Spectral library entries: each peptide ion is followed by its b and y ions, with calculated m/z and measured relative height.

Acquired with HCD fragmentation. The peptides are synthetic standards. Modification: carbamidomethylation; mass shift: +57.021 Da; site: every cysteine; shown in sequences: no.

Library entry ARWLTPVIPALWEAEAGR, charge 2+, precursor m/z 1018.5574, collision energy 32
175.119 247 y1
228.146 304 b2
232.140 50 y2
303.178 426 y3
414.225 65 b3
432.220 38 y4
503.257 437 y5
527.309 90 b4
553.329 32 b10^2+
628.357 200 b5
632.300 44 y6
702.911 43 b12^2+
767.432 53 b13^2+
802.951 43 b14^2+
818.379 64 y7
824.478 100 b7
931.463 52 y8
937.562 530 b8
983.039 35 y17^2+
1002.500 31 y9
1099.553 610 y10
1105.652 110 b10
1212.637 140 y11
1218.736 224 b11
1311.706 59 y12
1404.815 77 b12
1408.758 999 y13
1509.806 271 y14
1533.858 216 b13
1622.890 122 y15
1733.937 206 b15
1808.969 330 y16
1861.996 65 b17

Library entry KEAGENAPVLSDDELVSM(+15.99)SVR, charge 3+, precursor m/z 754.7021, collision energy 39
175.119 757 y1
258.145 53 b2
274.187 155 y2
329.182 120 b3
350.667 61 b7^2+
361.219 235 y3
399.193 115 b8^2+
508.255 127 y4
515.246 71 b5
526.258 37 y9^2+
595.287 723 y5
629.289 289 b6
694.355 578 y6
700.326 999 b7
797.379 57 b8
807.439 223 y7
896.447 716 b9
936.482 47 y8
1009.531 207 b10
1051.509 61 y9
1166.536 45 y10
1253.568 58 y11

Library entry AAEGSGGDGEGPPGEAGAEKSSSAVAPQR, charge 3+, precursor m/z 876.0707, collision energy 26
143.081 166 b2
175.119 26 y1
272.124 79 b3
329.146 96 b4
400.230 151 y3
416.178 62 b5
471.267 143 y4
473.199 54 b6
515.786 64 y10^2+
530.221 40 b7
570.336 54 y5
580.307 51 y11^2+
615.826 32 y12^2+
641.373 69 y6
644.336 133 y13^2+
645.247 107 b8
679.855 156 y14^2+
702.269 35 b9
728.405 73 y7
744.376 39 y15^2+
772.887 63 y16^2+
815.437 71 y8
821.413 159 y17^2+
831.312 138 b10
869.940 757 y18^2+
888.333 108 b11
898.450 999 y19^2+
902.469 147 y9
906.388 10 b21^2+
962.972 177 y20^2+
985.386 16 b12
991.482 338 y21^2+
1030.564 36 y10
1048.996 196 y22^2+
1077.506 273 y23^2+
1106.017 320 y24^2+
1149.533 192 y25^2+
1159.607 22 y11
1178.044 180 y26^2+
1242.565 45 y27^2+
1268.503 28 b15
1287.665 27 y13
1339.540 21 b16
1358.702 23 y14
1641.819 12 y17

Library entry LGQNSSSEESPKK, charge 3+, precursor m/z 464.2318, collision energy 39
147.113 334 y1
171.113 277 b2
275.208 211 y2
372.261 999 y3
459.293 469 y4
588.335 299 y5
717.378 257 y6
804.410 495 y7
891.442 213 y8
978.474 310 y9
1092.517 272 y10

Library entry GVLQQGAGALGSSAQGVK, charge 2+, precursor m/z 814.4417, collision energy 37
147.113 211 y1
157.097 286 b2
246.181 70 y2
270.181 409 b3
303.203 388 y3
398.240 131 b4
431.261 288 y4
502.298 315 y5
589.330 372 y6
676.362 306 y7
733.384 999 y8
846.468 579 y9
917.505 230 y10
974.527 669 y11
1045.564 230 y12
1102.585 782 y13
1230.644 189 y14
1358.702 27 y15

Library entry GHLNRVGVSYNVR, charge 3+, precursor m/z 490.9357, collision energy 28
175.119 26 y1
195.088 289 b2
274.187 4 y2
276.150 2 y4^2+
289.662 32 b5^2+
308.172 54 b3
319.666 9 y5^2+
339.196 19 b6^2+
367.706 29 b7^2+
388.230 22 y3
417.241 33 b8^2+
460.757 17 b9^2+
525.296 16 y9^2+
542.288 7 b10^2+
551.294 26 y4
578.316 2 b5
582.318 298 y10^2+
599.310 22 b11^2+
638.326 89 y5
638.860 999 y11^2+
648.844 3 b12^2+
677.384 3 b6
707.389 3 y12^2+
734.406 16 b7
737.394 16 y6
794.416 41 y7
833.474 11 b8
893.484 18 y8